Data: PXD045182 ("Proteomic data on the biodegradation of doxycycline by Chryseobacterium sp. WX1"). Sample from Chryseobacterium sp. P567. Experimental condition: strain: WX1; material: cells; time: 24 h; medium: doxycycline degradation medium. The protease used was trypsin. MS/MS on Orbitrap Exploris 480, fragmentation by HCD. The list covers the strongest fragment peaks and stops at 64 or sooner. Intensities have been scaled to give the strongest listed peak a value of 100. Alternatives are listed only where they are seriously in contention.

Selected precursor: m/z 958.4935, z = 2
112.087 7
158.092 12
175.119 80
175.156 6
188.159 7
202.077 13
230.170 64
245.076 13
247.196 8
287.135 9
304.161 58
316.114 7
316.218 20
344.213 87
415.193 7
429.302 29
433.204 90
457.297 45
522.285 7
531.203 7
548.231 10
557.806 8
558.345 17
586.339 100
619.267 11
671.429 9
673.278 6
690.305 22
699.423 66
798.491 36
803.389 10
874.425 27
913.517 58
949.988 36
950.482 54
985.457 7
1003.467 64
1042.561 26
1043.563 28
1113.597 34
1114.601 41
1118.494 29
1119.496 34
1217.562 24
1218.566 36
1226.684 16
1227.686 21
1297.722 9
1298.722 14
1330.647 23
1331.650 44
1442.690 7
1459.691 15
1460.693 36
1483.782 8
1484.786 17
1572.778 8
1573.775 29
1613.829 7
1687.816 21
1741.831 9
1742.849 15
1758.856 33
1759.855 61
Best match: no peptide assigned